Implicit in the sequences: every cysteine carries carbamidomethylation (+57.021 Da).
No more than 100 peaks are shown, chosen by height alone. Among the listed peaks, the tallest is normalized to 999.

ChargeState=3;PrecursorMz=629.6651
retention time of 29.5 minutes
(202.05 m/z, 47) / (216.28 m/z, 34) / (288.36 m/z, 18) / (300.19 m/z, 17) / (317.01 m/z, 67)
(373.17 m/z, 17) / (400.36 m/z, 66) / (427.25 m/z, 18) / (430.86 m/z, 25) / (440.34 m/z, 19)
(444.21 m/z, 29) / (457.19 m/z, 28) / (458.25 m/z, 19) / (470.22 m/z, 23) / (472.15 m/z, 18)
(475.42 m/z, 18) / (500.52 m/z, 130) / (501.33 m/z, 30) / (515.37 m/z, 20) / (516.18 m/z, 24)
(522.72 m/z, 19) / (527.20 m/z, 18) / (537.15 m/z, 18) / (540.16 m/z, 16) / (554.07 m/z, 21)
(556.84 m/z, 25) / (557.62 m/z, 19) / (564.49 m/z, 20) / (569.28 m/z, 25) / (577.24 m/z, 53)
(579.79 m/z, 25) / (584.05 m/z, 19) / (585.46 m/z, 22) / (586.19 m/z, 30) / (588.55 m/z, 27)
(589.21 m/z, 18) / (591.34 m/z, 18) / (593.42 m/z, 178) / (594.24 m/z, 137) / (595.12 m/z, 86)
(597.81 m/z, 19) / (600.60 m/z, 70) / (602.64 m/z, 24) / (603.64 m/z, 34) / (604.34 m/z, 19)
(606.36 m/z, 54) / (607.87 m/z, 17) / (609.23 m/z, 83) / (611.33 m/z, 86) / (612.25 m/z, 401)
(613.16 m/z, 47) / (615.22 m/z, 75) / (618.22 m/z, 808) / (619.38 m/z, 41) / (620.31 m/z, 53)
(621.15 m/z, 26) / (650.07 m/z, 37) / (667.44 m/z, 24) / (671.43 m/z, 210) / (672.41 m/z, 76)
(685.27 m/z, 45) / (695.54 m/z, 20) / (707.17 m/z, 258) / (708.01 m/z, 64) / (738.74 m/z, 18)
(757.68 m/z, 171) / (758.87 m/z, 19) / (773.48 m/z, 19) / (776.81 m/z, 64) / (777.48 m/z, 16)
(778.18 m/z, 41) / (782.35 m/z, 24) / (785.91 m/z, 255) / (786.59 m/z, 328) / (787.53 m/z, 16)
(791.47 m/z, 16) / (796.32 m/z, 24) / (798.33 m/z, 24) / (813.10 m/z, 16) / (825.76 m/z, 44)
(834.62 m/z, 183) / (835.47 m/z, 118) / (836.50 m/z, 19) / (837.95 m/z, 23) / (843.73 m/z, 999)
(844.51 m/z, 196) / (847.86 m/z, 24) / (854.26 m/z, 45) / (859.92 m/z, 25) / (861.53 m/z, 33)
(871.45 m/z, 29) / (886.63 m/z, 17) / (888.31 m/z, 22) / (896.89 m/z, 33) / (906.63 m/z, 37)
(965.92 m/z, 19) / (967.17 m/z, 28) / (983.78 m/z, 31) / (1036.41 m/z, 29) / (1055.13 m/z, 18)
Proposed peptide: SNDGTNLWISKPTNLAR [secure]
Calculated mass: 1885.9646 Da; Share of listed intensity explained: 39%; Backbone bonds with an ion: 8 of 16; Protein match: Tubulin--tyrosine ligase-like protein 12 SET-like domain-containing protein (Tb11.02.0020, Q386R8); Organism: Trypanosoma brucei; Measured neutral mass: 1885.973 Da; Residues the ladder does not order: S1-N2, I9-K11, P12-R17
Peak annotations: b2+ at 202.05; b3+ at 317.01; b5-H2O+ at 457.19; y9++ at 500.52; y10++ at 593.42; b11++ at 609.23; y11++ at 650.07; y6+ at 671.43; y6+ iso1 at 672.41; y12++ at 707.17; y13++ at 757.68; y14++ at 785.91; y15-H2O++ at 834.62; y15++ at 843.73; b8+ at 888.31

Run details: Taxonomy: Trypanosoma brucei. Experimental condition: material: cell lysate; treatment: affinity pull-down with TbUMSBP2 bait; extract: high-salt eluate, SDS-PAGE gel band, tryptic digest. Cleaved with trypsin. Precursors were fragmented using CID; instrument: LTQ Orbitrap. Expect fragment mass errors of up to 0.5 m/z.